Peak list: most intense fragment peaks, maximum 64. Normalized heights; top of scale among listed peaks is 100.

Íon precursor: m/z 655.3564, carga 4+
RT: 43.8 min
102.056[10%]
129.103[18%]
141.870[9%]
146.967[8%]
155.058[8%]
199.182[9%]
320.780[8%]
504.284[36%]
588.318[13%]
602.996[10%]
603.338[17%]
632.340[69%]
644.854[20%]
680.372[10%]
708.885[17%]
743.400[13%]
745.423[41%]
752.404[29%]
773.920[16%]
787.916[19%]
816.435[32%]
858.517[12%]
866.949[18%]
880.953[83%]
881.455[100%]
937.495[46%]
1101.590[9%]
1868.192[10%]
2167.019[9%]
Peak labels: 881.455 b16^2+i, 880.953 b16^2, 632.340 y5, 937.495 b17^2, 745.423 y6, 504.284 y4, 816.435 b15^2, 752.404 b13^2, 644.854 b10^2, 787.916 b14^2, 708.885 b12^2, 588.318 b9^2, 743.400 b13-H2O^2, 858.517 y7, 102.056 immonium E, 680.372 b11^2
Interpretation: RLSREEYQLLAGSAGELIQEISR - 99%
Mass error: +5.4 ppm
Explained intensity: 79%
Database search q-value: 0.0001
Order not fixed by the main ion series: R1-L9, E20-R23

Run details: The analysed material came from Desulfofundulus sp. TPOSR. Conditions of this sample: strain: TPOSR (DSM 110707); genome: GCF_011393055.1; material: cells; treatment: lactate (20 mM) as electron donor; time: mid-exponential phase. Proteins were cut into peptides with trypsin. Peptides were fragmented with HCD and the spectra were recorded on Orbitrap Exploris 480.